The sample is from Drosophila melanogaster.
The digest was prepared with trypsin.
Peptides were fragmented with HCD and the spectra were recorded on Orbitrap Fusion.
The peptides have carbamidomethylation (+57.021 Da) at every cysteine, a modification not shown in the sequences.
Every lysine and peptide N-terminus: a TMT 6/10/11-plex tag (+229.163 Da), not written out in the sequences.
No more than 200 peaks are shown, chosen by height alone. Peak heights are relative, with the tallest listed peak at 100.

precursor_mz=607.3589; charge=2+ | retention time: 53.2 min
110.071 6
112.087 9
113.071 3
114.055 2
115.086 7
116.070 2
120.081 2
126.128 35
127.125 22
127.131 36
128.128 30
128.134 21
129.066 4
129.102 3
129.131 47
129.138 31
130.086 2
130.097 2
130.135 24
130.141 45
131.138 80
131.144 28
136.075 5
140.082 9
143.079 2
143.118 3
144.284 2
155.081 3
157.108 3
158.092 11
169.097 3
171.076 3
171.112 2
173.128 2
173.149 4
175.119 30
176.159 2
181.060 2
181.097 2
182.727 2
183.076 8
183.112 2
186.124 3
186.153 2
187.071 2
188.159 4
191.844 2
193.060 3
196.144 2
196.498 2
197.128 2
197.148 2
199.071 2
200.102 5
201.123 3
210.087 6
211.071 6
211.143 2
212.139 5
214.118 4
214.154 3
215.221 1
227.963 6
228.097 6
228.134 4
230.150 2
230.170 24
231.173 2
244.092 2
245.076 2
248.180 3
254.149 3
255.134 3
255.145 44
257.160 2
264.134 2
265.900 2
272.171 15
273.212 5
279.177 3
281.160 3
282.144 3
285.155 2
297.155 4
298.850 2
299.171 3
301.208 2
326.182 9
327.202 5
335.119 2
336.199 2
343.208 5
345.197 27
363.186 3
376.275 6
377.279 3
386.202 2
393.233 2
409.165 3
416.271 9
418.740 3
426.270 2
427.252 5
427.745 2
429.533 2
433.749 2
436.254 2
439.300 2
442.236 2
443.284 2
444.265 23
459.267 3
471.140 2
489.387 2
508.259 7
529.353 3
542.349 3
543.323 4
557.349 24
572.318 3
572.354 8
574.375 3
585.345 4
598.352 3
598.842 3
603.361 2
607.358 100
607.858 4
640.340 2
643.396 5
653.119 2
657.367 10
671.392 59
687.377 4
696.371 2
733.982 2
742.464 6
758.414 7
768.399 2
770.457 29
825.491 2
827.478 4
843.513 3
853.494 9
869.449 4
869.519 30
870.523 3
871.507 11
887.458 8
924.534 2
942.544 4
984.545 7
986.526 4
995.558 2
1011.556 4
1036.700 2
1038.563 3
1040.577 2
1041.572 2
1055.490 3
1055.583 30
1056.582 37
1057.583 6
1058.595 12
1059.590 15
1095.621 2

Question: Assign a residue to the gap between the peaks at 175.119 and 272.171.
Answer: The step is 97.052; proline (P) has residue mass 97.053 and matches it.

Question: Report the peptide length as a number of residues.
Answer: Number of residues: 9.

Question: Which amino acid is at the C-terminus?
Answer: Arginine (R)

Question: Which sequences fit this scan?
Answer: DVLNVTAPR
Estimated probability: 99%
Next best: n/a

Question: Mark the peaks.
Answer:
607.358,precursor^2
131.138,reporter
671.392,b4
129.131,reporter
130.141,reporter
255.145,y2-NH3
127.131,reporter
126.128,reporter
129.138,reporter
869.519,y8
175.119,y1
128.128,reporter
770.457,b5
131.144,reporter
345.197,b1
130.135,reporter
557.349,b3
230.170,whole tag
444.265,b2
127.125,reporter
128.134,reporter
272.171,y2
871.507,b6
158.092,y1-NH3
657.367,y6
416.271,a2
112.087,imm(R-NH3)
853.494,b6-H2O
326.182,y3-NH3
742.464,a5
643.396,a4
327.202,int VLN
343.208,y3
942.544,b7
228.134,int LN
607.858,precursor^2+i
543.323,y5
214.118,y4-NH3^2
598.352,precursor-H2O^2
169.097,int AP
201.123,int VT
598.842,precursor-NH3^2
529.353,a3
843.513,a6
157.108,y1-H2O
870.523,y8+i
640.340,y6-NH3
426.270,int VLNV
231.173,whole tag+i
183.112,int VT-H2O
924.534,b7-H2O
173.128,int VT-CO
386.202,int NVTA